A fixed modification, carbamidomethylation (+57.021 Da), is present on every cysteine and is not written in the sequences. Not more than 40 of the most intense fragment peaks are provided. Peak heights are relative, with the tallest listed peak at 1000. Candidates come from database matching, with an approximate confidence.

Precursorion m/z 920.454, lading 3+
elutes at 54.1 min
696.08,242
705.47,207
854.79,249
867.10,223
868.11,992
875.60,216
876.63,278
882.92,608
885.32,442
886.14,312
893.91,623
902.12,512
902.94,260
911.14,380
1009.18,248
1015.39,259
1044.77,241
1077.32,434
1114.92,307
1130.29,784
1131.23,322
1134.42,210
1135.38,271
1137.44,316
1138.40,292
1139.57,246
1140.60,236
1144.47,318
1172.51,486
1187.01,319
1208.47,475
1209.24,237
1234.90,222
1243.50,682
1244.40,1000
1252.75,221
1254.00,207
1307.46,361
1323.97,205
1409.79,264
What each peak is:
  696.08 y_11(2+)
  1077.32 y_17(2+)
  1134.42 y_18(2+) +D
  1208.47 y_19(2+) +F
  1323.97 y_21(2+) +CA
  1130.29 b_18(2+)
  1187.01 b_19(2+) +L
  1307.46 b_21(2+) +IQ
  882.92 y_14(2+) or y_21(3+)
  1243.50 y_20(2+) or b_20(2+)
Potential peptides:
1. LCAFDFIEEEDRLDRYADLIQK, highly likely
Chemical formula: C122H187N31O40S | Cleavages seen: 8 of 21 | Organism: Bacillus subtilis | Neutral mass: 2758.340 Da | Order not shown by the fragments: C2-A3, F6-D11, R12-D18, I20-Q21

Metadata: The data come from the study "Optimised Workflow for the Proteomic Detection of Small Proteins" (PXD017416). The sample derives from Bacillus subtilis subsp. subtilis str. 168. Experimental condition: strain: 168 trp+; material: cells (intracellular proteins); extract: Lys-C digest; method: LTQ Orbitrap Elite, CID. Precursors were fragmented using CID. Fragment tolerance: 0.5 m/z.